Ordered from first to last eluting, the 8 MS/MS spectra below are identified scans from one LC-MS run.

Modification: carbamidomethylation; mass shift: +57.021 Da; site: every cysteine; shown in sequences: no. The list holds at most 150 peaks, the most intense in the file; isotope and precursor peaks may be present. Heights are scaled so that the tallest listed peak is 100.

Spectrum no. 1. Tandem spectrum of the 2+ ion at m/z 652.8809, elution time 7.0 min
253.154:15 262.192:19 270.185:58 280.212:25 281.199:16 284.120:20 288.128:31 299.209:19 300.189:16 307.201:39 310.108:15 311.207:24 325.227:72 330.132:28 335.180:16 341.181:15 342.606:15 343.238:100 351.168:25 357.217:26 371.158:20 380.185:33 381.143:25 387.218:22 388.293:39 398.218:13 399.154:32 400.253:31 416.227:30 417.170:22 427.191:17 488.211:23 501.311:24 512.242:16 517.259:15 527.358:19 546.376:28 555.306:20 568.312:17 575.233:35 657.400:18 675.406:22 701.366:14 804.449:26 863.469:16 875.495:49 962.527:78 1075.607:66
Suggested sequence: TKLSAEEASKIK
Certainty: secure
Elemental formula: C56H101N15O20; Precursor error: +9.6 ppm; From protein: Predicted protein (F2D4A4); Order not fixed by the main ion series: T1-K2, A8-S9, K10-K12
Ion assignments: b3-H2O at 325.227, int. AEE at 330.132, b3 at 343.238, y3 at 388.293, b5 at 501.311, y5 at 546.376, y6-H2O at 657.400, y6 at 675.406, y7 at 804.449, y8 at 875.495, y9 at 962.527, y10 at 1075.607

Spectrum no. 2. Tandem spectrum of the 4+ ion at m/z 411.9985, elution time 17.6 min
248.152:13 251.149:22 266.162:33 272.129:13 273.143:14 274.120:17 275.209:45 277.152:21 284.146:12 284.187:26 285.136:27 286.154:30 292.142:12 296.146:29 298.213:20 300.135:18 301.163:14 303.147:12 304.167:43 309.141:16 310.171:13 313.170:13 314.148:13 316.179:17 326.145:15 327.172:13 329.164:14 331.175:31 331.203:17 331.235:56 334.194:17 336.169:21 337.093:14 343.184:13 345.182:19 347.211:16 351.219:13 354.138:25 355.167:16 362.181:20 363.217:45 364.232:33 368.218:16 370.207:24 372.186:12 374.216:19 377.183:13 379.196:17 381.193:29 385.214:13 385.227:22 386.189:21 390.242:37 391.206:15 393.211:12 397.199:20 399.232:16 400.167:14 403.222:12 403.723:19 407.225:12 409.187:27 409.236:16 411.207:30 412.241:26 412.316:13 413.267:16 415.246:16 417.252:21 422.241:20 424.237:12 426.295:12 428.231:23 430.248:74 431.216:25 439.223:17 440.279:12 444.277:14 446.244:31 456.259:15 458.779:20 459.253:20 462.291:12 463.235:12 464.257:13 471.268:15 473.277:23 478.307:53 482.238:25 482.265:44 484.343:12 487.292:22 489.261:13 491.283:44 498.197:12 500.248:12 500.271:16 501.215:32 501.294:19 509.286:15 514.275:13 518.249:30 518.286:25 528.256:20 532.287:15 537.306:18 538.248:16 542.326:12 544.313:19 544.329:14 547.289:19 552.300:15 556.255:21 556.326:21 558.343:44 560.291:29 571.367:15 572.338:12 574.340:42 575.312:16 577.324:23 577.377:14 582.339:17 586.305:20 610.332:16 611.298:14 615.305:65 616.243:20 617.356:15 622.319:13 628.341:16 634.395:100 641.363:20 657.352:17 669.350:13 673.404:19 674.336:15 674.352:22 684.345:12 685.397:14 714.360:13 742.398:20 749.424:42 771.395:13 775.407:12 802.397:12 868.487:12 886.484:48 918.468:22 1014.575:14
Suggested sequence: VVVVPHKHDGVFIAK
Certainty: probable
Elemental formula: C78H125N21O18; Precursor error: +8.3 ppm; Order not fixed by the main ion series: V4-H6, I13-K15
Ion assignments: b3 at 298.213, y3 at 331.235, y4 at 478.307, y5 at 577.377, y6 at 634.395, y7 at 749.424, y8 at 886.484, y9 at 1014.575

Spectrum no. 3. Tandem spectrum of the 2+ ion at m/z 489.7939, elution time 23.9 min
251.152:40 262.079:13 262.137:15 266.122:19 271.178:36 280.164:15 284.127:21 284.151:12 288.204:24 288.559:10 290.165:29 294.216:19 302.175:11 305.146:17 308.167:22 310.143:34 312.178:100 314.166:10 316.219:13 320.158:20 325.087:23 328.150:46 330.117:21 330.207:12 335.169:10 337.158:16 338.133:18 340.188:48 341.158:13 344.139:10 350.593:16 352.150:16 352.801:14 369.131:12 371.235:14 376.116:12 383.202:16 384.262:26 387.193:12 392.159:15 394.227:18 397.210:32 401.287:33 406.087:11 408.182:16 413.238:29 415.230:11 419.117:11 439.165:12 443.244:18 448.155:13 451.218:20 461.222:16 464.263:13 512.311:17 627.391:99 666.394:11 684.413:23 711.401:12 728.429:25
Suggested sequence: IHTPELLR
Certainty: probable
Elemental formula: C44H75N13O12; Precursor error: +7.6 ppm; From protein: aspartate--tRNA ligase (LOC123451957, F2DVI5); Order not fixed by the main ion series: I1-H2, P4-E5, L7-R8
Ion assignments: b2 at 251.152, y2-NH3 at 271.178, y2 at 288.204, int. TPE-H2O at 310.143, int. TPE at 328.150, int. PEL at 340.188, y3-NH3 at 384.262, y3 at 401.287, y4-H2O at 512.311, y5 at 627.391, y6-NH3 at 711.401, y6 at 728.429

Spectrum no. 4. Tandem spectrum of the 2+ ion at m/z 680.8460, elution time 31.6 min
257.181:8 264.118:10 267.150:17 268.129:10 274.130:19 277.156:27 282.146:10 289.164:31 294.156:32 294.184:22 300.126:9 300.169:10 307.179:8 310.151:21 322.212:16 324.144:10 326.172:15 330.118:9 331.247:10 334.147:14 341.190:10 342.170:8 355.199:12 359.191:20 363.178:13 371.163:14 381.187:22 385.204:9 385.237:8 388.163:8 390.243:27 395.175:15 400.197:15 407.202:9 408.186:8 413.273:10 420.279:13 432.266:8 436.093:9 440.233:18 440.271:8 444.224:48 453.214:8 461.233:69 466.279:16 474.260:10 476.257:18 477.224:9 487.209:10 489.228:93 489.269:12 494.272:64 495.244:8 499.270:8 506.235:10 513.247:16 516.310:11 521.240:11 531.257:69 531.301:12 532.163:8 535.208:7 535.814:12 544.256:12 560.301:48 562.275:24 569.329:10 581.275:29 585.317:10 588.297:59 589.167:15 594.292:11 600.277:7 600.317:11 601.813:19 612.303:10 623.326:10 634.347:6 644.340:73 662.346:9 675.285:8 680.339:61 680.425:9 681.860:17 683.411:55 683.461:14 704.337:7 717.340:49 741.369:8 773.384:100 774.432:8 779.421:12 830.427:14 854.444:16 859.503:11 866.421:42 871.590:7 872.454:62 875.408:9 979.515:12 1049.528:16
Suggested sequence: FFGHVEISPDGR
Certainty: probable
Elemental formula: C62H89N17O18; Precursor error: +14.9 ppm; Order not fixed by the main ion series: F1-H4, P9-R12
Ion assignments: a2 at 267.150, int. GHV at 294.156, y4 at 444.224, a4 at 461.233, b4 at 489.228, y5-H2O at 513.247, y5 at 531.257, a5 at 560.301, b5 at 588.297, y6 at 644.340, b6 at 717.340, y7 at 773.384, b7 at 830.427, y8-H2O at 854.444, y8 at 872.454

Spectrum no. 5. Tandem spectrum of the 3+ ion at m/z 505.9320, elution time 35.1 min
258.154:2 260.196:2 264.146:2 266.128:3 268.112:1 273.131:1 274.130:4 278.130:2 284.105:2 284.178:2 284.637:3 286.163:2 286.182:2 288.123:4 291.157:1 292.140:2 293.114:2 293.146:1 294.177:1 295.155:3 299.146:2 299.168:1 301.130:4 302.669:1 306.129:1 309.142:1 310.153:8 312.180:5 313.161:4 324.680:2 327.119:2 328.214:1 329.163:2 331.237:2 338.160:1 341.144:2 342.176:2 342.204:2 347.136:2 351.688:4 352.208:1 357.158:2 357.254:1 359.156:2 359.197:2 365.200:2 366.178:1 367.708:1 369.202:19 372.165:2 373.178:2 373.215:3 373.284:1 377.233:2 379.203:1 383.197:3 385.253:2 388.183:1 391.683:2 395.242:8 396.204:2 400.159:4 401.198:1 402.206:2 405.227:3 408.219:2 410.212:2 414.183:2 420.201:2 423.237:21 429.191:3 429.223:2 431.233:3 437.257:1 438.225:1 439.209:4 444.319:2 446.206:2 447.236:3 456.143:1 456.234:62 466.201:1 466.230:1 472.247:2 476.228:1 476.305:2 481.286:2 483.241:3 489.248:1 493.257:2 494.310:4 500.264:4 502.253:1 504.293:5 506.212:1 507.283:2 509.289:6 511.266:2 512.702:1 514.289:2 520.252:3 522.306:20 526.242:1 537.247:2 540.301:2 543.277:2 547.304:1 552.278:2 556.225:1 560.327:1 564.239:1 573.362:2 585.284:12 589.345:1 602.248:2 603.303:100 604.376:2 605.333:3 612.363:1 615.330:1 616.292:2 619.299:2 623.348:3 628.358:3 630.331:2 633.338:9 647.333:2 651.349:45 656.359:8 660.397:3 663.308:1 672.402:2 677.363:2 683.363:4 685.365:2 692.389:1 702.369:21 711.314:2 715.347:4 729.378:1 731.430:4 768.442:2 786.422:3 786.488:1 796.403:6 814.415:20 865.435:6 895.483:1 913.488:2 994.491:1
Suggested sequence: HTAIVEYVFSGHR
Certainty: secure
Elemental formula: C69H102N20O19; Precursor error: +7.4 ppm; From protein: Ribonuclease (LOC123447219, A0A8I7B6P8); Order not fixed by the main ion series: H1-A3, H12-R13
Ion assignments: b3-H2O at 292.140, int. EY at 293.114, y2-NH3 at 295.155, b3 at 310.153, y2 at 312.180, int. IVE at 342.204, y6 2+ at 351.688, y3 at 369.202, a4 at 395.242, b4-H2O at 405.227, int. YVF at 410.212, b4 at 423.237, int. FSGH at 429.191, y4-H2O at 438.225, y4-NH3 at 439.209, y4 at 456.234, a5 at 494.310, b5-H2O at 504.293, b5 at 522.306, y5 at 603.303, y11-H2O 2+ at 630.331, b6-H2O at 633.338, b6 at 651.349, y6 at 702.369, a7 at 786.422, b7-H2O at 796.403, b7 at 814.415, y7 at 865.435, b8 at 913.488

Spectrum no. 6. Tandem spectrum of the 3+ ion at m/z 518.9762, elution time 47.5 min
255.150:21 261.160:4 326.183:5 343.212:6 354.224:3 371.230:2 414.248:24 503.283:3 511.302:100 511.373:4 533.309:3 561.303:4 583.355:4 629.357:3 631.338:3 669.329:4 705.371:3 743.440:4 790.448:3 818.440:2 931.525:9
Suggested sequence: LLGKFDLSGIPAAPR
Certainty: probable
Elemental formula: C72H119N19O19; Precursor error: +8.9 ppm; Order not fixed by the main ion series: L1-G9, A13-R15
Ion assignments: y2-NH3 at 255.150, y3-NH3 at 326.183, y3 at 343.212, int. LSGI at 371.230, y4 at 414.248, y5 at 511.302, b9 at 931.525

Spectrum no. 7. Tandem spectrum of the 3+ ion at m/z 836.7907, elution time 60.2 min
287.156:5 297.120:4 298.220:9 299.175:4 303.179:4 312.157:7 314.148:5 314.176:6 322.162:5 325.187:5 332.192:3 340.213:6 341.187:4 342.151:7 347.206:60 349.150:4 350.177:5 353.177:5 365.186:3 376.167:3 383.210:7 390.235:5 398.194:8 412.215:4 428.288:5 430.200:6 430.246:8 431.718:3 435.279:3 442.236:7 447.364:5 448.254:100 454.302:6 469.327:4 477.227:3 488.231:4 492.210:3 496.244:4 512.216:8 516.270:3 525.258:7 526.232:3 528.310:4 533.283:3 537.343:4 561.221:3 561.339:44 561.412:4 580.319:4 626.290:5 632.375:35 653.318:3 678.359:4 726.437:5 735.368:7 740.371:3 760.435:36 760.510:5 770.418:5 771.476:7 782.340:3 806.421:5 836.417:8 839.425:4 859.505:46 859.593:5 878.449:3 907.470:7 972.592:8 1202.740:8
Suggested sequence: VLAHGAEGATSIAEQTIVQALTTAR
Certainty: probable
Elemental formula: C107H182N32O37; Precursor error: +6.3 ppm; From protein: Coatomer subunit zeta (LOC123445372, F2D1F5); Order not fixed by the main ion series: V1-E7, G8-A9, S11-T16, T23-R25
Ion assignments: int. VQA at 299.175, y3 at 347.206, y4-H2O at 430.246, y4 at 448.254, y10-H2O 2+ at 528.310, y5 at 561.339, y6 at 632.375, b7 at 678.359, y7 at 760.435, b9 at 806.421, y8 at 859.505, b10 at 907.470, y9 at 972.592

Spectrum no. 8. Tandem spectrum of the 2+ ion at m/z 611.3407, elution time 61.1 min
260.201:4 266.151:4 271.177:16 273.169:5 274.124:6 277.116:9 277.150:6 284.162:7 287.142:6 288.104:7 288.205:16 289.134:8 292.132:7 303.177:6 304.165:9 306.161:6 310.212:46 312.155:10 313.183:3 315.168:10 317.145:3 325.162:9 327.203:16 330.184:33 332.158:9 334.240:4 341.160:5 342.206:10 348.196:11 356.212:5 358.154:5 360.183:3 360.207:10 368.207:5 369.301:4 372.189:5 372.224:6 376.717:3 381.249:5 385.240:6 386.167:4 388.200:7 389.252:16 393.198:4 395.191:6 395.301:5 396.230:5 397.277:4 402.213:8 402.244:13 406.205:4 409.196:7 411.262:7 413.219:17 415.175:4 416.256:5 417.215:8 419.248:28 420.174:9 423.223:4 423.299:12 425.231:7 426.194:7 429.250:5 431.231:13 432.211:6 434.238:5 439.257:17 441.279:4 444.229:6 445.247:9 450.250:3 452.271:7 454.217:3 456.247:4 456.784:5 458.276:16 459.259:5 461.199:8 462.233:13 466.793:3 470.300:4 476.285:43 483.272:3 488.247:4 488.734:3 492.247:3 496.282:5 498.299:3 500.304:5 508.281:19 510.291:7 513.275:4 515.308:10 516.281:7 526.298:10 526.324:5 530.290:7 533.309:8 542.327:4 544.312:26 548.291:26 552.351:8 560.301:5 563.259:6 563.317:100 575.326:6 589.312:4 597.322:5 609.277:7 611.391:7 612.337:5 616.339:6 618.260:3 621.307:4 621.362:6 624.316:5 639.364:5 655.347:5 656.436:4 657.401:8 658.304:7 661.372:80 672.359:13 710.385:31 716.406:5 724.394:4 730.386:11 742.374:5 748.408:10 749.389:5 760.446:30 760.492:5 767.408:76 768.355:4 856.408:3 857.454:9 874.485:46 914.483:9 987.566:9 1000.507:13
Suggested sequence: FSINVLELMR
Certainty: secure
Elemental formula: C55H92N14O15S; Precursor error: +6.6 ppm; From protein: Signal recognition particle subunit SRP68 (LOC123452368, F2DT12); Order not fixed by the main ion series: F1-S2, M9-R10
Ion assignments: y2-NH3 at 289.134, y2 at 306.161, int. SIN at 315.168, int. INV at 327.203, b3-H2O at 330.184, int. VLE at 342.206, b3 at 348.196, y3-NH3 at 402.213, y3 at 419.248, b4-H2O at 444.229, int. NVLE at 456.247, b4 at 462.233, y4 at 548.291, y5 at 661.372, y6 at 760.446, y7-NH3 at 857.454, y7 at 874.485, y8 at 987.566

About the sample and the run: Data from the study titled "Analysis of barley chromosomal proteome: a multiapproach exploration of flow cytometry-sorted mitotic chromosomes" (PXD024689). The sample analysed here came from Hordeum vulgare. Recorded for this sample: strain: Morex. The protein sample was treated with trypsin for digestion. Source instrument: maXis.